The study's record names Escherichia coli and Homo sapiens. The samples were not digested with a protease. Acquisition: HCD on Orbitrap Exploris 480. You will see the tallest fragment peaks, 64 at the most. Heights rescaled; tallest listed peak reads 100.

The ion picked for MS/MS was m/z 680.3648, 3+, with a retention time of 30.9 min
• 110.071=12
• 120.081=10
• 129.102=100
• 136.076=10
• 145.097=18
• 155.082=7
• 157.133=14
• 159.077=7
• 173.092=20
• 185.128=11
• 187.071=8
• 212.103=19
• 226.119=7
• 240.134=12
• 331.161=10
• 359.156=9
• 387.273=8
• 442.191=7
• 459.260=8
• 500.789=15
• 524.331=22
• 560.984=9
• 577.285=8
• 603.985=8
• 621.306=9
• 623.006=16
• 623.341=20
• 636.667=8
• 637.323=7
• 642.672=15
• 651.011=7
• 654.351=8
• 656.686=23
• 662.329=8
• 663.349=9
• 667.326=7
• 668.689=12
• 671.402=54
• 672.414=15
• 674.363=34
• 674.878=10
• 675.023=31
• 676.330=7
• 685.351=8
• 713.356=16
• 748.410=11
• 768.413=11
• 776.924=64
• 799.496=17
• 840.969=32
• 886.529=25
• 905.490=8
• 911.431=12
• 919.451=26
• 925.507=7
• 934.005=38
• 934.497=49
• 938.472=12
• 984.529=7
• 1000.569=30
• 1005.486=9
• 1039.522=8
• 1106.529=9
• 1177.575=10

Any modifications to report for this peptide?
No modification to report.

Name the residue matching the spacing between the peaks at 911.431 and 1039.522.
The gap comes to 128.091. The residue that fits is lysine (K), residue mass 128.095.

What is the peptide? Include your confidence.
ATGEKGFGYKNSKFHRVI
Reliability: 0.99

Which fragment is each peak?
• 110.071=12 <Imm-H>
• 120.081=10 <Imm-F>
• 129.102=100 <unassigned>
• 136.076=10 <Imm-Y>
• 145.097=18 <a2>
• 155.082=7 <b2-H2O>
• 157.133=14 <unassigned>
• 159.077=7 <TG internal>
• 173.092=20 <b2>
• 185.128=11 <unassigned>
• 187.071=8 <GE internal>
• 212.103=19 <b3-H2O>
• 226.119=7 <unassigned>
• 240.134=12 <unassigned>
• 331.161=10 <a4>
• 359.156=9 <b4>
• 387.273=8 <y3>
• 442.191=7 <unassigned>
• 459.260=8 <unassigned>
• 500.789=15 <y8^2>
• 524.331=22 <y4>
• 560.984=9 <unassigned>
• 577.285=8 <b11^2>
• 603.985=8 <unassigned>
• 621.306=9 <unassigned>
• 623.006=16 <y16^3>
• 623.341=20 <y16^3 iso1>
• 636.667=8 <unassigned>
• 637.323=7 <unassigned>
• 642.672=15 <unassigned>
• 651.011=7 <unassigned>
• 654.351=8 <unassigned>
• 656.686=23 <y17^3>
• 662.329=8 <unassigned>
• 663.349=9 <unassigned>
• 667.326=7 <unassigned>
• 668.689=12 <unassigned>
• 671.402=54 <y5>
• 672.414=15 <unassigned>
• 674.363=34 <precursor-H2O^3>
• 674.878=10 <y11^2>
• 675.023=31 <unassigned>
• 676.330=7 <b13-NH3^2>
• 685.351=8 <unassigned>
• 713.356=16 <unassigned>
• 748.410=11 <y12^2>
• 768.413=11 <y13-NH3^2>
• 776.924=64 <y13^2>
• 799.496=17 <y6>
• 840.969=32 <y14^2>
• 886.529=25 <y7>
• 905.490=8 <y15^2>
• 911.431=12 <b9>
• 919.451=26 <unassigned>
• 925.507=7 <unassigned>
• 934.005=38 <y16^2>
• 934.497=49 <unassigned>
• 938.472=12 <unassigned>
• 984.529=7 <y17^2>
• 1000.569=30 <y8>
• 1005.486=9 <unassigned>
• 1039.522=8 <b10>
• 1106.529=9 <unassigned>
• 1177.575=10 <unassigned>